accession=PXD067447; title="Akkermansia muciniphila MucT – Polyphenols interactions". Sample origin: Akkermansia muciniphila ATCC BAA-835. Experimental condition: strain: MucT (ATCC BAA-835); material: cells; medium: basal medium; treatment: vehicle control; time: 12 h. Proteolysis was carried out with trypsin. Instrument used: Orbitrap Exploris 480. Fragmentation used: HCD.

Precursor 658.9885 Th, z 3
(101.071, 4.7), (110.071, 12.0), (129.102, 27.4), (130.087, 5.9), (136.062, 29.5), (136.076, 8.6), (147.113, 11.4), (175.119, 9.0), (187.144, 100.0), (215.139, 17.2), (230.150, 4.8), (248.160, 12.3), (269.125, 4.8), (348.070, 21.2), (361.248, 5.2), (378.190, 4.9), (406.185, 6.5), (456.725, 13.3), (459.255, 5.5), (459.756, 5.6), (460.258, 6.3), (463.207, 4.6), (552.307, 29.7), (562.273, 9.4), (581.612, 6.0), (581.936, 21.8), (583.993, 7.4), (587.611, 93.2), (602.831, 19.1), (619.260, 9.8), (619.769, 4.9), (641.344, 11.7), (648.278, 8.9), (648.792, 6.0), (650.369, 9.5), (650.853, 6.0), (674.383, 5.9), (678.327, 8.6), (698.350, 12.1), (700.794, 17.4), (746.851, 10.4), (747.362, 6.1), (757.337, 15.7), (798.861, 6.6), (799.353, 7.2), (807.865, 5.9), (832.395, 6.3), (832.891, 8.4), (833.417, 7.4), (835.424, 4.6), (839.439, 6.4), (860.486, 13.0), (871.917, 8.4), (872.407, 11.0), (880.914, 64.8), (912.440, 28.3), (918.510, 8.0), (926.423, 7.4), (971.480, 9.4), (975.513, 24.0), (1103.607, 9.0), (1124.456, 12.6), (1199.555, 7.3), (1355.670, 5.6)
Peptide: TLPGNHGVSYNHC[Propionamide]YITK
Match probability: 0.75
Not ruled out: -
Annotated peaks: 147.11 = y1; 248.16 = y2; 361.25 = y3; 698.35 = y5; 835.42 = y6; 1199.56 = y9; 678.33 = y11²⁺; 746.85 = y12²⁺; 832.40 = y14²⁺; 880.91 = y15²⁺; 587.61 = y15³⁺; 215.14 = b2; 807.87 = b14²⁺; 129.10 = y1-H2O; 130.09 = y1-NH3; 230.15 = y2-H2O; 871.92 = y15-H2O²⁺; 872.41 = y15-NH3²⁺; 562.27 = b11-NH3²⁺; 798.86 = b14-H2O²⁺; 799.35 = b14-NH3²⁺; 187.14 = a2; 269.13 = int PGN; 406.19 = int PGNH; 463.21 = int PGNHG; 110.07 = Imm-H; 136.08 = Imm-Y; 832.89 = y14²⁺ M+1